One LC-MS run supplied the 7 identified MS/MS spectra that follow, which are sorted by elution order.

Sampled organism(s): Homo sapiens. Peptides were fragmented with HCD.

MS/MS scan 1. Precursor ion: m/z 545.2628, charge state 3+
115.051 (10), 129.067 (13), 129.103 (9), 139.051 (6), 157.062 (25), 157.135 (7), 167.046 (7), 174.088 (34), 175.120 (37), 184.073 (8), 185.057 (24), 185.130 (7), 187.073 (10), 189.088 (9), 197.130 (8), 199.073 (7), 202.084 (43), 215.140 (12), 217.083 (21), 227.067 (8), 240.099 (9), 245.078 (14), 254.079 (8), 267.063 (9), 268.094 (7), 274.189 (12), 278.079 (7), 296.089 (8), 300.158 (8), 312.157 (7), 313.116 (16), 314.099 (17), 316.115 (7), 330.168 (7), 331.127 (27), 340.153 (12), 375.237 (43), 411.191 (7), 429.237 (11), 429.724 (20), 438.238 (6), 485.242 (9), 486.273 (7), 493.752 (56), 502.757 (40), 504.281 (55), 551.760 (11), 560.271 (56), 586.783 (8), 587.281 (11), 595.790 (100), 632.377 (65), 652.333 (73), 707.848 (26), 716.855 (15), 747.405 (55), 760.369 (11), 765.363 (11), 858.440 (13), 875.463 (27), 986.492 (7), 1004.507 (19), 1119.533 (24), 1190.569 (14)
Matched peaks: int LA-CO at 157.135; a2 at 174.088; y1 at 175.120; b2-H2O at 184.073; b2-NH3 at 185.057; int LA at 185.130; int AD at 187.073; int SE-CO at 189.088; int SE-H2O at 199.073; b2 at 202.084; int SE at 217.083; int DE-H2O at 227.067; int DE at 245.078; y2 at 274.189; int LAD at 300.158; int SEL-H2O at 312.157; b3-H2O at 313.116; b3-NH3 at 314.099; int ADE at 316.115; int SEL at 330.168; b3 at 331.127; y3 at 375.237; y7-NH3++ at 429.724; y7++ at 438.238; y4-H2O at 486.273; y8-H2O++ at 493.752; y8++ at 502.757; y4 at 504.281; y9-NH3++ at 551.760; y9++ at 560.271; y10-H2O++ at 586.783; y10-NH3++ at 587.281; y10++ at 595.790; y5 at 632.377; y11++ at 652.333; y12-H2O++ at 707.848; y12++ at 716.855; y6 at 747.405; y13++ at 760.369; y7-NH3 at 858.440; y7 at 875.463; y8-H2O at 986.492; y8 at 1004.507; y9 at 1119.533; y10 at 1190.569
Candidate sequences:
1. NSELADEQDKETVR	99%

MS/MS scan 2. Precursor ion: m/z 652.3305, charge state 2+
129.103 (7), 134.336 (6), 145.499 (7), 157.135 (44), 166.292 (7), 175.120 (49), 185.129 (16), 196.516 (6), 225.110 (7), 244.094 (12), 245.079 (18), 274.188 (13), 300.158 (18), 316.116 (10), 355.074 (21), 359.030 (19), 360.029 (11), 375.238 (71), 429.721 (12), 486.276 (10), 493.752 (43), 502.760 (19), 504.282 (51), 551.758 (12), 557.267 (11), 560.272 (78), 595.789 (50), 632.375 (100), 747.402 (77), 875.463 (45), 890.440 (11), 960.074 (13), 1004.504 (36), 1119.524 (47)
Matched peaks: a2 at 157.135; y1 at 175.120; b2 at 185.129; int QD at 244.094; int DE at 245.079; y2 at 274.188; b3 at 300.158; int ADE at 316.116; y3 at 375.238; y7-NH3++ at 429.721; y4-H2O at 486.276; y8-H2O++ at 493.752; y8++ at 502.760; y4 at 504.282; y9-NH3++ at 551.758; b5 at 557.267; y9++ at 560.272; y10++ at 595.789; y5 at 632.375; y6 at 747.402; y7 at 875.463; y8 at 1004.504; y9 at 1119.524
Candidate sequences:
1. LADEQDKETVR	99%

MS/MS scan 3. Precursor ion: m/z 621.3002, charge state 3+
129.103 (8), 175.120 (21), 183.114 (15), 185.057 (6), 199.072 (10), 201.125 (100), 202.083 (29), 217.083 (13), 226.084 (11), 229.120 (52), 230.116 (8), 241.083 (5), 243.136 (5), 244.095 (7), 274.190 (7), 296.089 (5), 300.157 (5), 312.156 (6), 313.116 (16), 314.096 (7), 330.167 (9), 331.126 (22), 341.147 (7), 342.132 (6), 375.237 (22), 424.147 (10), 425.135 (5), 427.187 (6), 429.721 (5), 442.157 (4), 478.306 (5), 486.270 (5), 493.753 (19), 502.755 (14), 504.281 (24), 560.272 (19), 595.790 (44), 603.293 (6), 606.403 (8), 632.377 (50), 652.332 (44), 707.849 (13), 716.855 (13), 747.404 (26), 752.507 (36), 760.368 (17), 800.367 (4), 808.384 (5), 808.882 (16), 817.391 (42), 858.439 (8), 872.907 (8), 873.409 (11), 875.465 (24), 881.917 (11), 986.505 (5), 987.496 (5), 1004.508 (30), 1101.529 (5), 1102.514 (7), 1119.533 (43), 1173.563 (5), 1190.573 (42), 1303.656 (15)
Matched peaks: y1 at 175.120; int SE-H2O at 199.072; a2 at 201.125; int NS at 202.083; int SE at 217.083; int EN-H2O at 226.084; b2 at 229.120; int EL at 243.136; int EN at 244.095; y2 at 274.190; int LAD at 300.157; int SEL-H2O at 312.156; int ENS-H2O at 313.116; int SEL at 330.167; int ENS at 331.126; y3 at 375.237; y7-NH3++ at 429.721; y4-H2O at 486.270; y8-H2O++ at 493.753; y8++ at 502.755; y4 at 504.281; y9++ at 560.272; y10++ at 595.790; y5 at 632.377; y11++ at 652.332; y12-H2O++ at 707.849; y12++ at 716.855; y6 at 747.404; y13++ at 760.368; y14-H2O++ at 808.384; y14-NH3++ at 808.882; y14++ at 817.391; y7-NH3 at 858.439; y15-H2O++ at 872.907; y15-NH3++ at 873.409; y7 at 875.465; y15++ at 881.917; y8-H2O at 986.505; y8 at 1004.508; y9-H2O at 1101.529; y9-NH3 at 1102.514; y9 at 1119.533; y10 at 1190.573; y11 at 1303.656
Candidate sequences:
1. VENSELADEQDKETVR	99%

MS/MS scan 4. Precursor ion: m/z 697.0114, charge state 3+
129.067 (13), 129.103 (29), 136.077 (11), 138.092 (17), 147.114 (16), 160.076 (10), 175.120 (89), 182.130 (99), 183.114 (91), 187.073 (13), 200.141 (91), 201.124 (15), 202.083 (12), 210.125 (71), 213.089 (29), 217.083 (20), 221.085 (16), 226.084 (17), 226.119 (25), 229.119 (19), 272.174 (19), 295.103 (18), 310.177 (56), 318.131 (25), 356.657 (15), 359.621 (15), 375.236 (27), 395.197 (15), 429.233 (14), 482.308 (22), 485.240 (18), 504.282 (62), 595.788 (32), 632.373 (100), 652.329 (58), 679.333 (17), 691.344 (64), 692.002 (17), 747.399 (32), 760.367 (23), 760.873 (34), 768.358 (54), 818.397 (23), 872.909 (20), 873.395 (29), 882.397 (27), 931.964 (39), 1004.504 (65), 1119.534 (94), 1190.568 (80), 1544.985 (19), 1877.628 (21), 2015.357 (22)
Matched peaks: y1 at 175.120; int TV-H2O at 183.114; int AD at 187.073; a2 at 200.141; int TV at 201.124; int NS at 202.083; b2-H2O at 210.125; int SE at 217.083; int VE at 229.119; b3-NH3 at 310.177; y3 at 375.236; y7-H2O++ at 429.233; y4 at 504.282; y10++ at 595.788; y5 at 632.373; y11++ at 652.329; parent-NH3+++ at 691.344; y6 at 747.399; y13++ at 760.367; y13++ iso1 at 760.873; b7-H2O at 768.358; y15-H2O++ at 872.909; y15-NH3++ at 873.395; y8 at 1004.504; y9 at 1119.534; y10 at 1190.568
Candidate sequences:
1. QVVENSELADEQDKETVR	99%

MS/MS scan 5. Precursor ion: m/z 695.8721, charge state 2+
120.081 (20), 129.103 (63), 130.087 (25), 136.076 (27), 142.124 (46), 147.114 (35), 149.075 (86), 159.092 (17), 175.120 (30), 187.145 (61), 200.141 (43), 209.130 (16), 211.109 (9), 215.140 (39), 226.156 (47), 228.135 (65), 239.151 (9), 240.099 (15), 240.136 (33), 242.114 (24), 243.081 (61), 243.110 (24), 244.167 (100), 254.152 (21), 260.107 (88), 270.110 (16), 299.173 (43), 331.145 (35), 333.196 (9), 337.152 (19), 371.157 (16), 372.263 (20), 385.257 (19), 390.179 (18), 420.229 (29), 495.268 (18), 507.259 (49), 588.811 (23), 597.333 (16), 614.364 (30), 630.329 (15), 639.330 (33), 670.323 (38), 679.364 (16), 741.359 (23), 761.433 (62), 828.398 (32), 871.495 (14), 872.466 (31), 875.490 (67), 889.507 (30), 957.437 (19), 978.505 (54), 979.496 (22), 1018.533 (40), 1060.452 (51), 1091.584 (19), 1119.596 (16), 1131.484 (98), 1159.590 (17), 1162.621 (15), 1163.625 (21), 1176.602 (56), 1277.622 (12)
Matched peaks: immonium F at 120.081; y1-H2O at 129.103; y1-NH3 at 130.087; y1 at 147.114; a2 at 187.145; b2 at 215.140; y2-H2O at 226.156; y2 at 244.167; b3-H2O at 254.152; y3 at 372.263; int QFN at 390.179; y10++ at 588.811; y5-NH3 at 597.333; y5 at 614.364; y11-H2O++ at 630.329; y11++ at 639.330; y6 at 761.433; y7-NH3 at 872.466; y8 at 1018.533; y9 at 1119.596; y10-NH3 at 1159.590; y10 at 1176.602
Candidate sequences:
1. ITGTEQFNQKPK	99%

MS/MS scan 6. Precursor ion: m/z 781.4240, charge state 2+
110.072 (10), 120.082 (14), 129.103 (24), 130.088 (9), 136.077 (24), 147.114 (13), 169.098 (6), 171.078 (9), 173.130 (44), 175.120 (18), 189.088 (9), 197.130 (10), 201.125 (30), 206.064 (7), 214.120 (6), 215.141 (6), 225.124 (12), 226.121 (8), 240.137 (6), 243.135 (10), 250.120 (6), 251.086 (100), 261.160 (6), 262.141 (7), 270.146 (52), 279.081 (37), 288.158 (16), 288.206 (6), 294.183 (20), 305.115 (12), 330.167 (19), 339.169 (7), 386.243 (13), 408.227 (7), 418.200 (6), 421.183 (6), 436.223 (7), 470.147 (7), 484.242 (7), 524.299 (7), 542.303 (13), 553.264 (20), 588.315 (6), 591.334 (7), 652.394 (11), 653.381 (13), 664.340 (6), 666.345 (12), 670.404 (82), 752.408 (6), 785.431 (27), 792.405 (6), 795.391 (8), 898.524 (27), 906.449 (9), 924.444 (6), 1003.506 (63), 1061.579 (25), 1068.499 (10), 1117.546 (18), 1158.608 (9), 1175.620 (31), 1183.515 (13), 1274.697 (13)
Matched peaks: y1-H2O at 129.103; y1-NH3 at 130.088; immonium Y at 136.077; y1 at 147.114; b2-H2O at 171.078; b2 at 189.088; y2-NH3 at 201.125; int PAA at 240.137; b3-H2O at 270.146; b3 at 288.158; y4 at 386.243; b5-NH3 at 484.242; y10++ at 588.315; y6-NH3 at 653.381; b6 at 664.340; y6 at 670.404; y7 at 785.431; y8 at 898.524; y9 at 1061.579; b10-H2O at 1158.608; y10 at 1175.620; y11 at 1274.697
Candidate sequences:
1. TSVVNYIDQRPAAK	99%

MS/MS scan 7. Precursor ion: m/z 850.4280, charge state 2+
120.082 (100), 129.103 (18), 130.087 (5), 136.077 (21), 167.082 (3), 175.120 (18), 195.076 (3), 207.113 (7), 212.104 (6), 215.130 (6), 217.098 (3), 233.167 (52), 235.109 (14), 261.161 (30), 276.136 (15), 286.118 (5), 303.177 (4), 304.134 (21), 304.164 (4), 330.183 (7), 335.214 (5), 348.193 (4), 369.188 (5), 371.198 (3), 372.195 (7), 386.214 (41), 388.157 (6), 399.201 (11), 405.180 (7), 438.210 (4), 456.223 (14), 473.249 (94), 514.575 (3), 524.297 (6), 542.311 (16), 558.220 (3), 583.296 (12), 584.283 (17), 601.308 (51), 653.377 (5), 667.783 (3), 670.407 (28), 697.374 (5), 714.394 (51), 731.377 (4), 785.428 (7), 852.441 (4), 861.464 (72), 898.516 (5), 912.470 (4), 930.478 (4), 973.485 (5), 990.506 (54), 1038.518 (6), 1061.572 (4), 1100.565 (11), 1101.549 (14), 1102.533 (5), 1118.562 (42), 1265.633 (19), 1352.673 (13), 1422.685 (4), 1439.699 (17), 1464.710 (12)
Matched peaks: immonium F at 120.082; y1 at 175.120; int FS-CO at 207.113; int PN at 212.104; int FS-H2O at 217.098; a2 at 233.167; int FS at 235.109; b2 at 261.161; int FQ at 276.136; b3-H2O at 330.183; b3 at 348.193; y3-NH3 at 369.188; y3 at 386.214; int FQE at 405.180; y4-NH3 at 456.223; y4 at 473.249; y5-H2O at 583.296; y5-NH3 at 584.283; y5 at 601.308; y6 at 714.394; y7 at 861.464; y8-NH3 at 973.485; y8 at 990.506; y9 at 1118.562; y10 at 1265.633; y11 at 1352.673; y12-NH3 at 1422.685; y12 at 1439.699
Candidate sequences:
1. LFSSFQEFLQSPNR	99%